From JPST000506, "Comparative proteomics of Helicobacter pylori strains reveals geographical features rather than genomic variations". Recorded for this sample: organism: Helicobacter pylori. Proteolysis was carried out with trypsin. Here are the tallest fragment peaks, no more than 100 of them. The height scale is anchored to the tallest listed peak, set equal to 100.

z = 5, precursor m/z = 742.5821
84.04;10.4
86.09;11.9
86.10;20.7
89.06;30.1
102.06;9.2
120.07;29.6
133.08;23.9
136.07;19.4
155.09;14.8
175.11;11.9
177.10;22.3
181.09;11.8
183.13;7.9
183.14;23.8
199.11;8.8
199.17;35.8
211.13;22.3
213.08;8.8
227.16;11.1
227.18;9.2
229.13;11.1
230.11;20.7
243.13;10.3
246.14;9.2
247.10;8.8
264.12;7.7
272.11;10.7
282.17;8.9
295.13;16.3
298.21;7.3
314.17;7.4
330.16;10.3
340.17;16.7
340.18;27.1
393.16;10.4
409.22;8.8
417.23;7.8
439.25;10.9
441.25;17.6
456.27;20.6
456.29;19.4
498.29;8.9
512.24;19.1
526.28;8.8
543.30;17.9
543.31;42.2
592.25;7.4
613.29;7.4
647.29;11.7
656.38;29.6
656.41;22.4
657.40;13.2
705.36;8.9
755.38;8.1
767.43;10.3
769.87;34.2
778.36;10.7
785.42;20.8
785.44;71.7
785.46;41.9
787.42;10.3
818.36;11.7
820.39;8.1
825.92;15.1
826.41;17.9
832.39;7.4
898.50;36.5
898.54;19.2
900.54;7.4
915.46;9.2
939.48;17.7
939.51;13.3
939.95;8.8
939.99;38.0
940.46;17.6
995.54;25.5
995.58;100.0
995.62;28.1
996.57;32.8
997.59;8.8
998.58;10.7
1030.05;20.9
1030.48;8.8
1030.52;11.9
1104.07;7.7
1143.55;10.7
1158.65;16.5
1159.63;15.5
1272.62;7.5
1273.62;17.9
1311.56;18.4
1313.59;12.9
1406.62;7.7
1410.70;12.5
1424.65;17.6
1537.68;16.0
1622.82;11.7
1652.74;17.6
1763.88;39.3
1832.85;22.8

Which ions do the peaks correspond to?
456.29 is y4, 543.31 is y5 +S, 656.41 is y6 +I, 785.44 is y7 +E, 898.54 is y8 +I, 995.58 is y9 +P, 1158.65 is y10 +Y, 1030.05 is y18++, 227.18 is b2 +LL, 298.21 is b3 +A, 498.29 is b5 +EA, 1143.55 is b10, 1272.62 is b11 +E, 705.36 is b12++ +H, 1537.68 is b13 +Q, 825.92 is b14++ +L, 1763.88 is b15 +I, 939.48 is b16++ +N, 229.13 is y2-NH3, 439.25 is y4-NH3, 526.28 is y5-NH3, 767.43 is y7-H2O, 441.25 is y8-NH3++, 199.17 is a2, 314.17 is internal LAE, 340.18 is internal PIE, 84.04 is imm E-H2O, 102.06 is imm E, 826.41 is b14++ isotope, 939.99 is b16++ isotope, 996.57 is y9 isotope

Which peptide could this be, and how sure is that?
LLAEAFDHFVEHQLINPTFVTQYPIEISPLAR (confidence 0.85) or LLAEAFDHFVEHKLINPTFVTQYPIEISPLAR (confidence 0.05)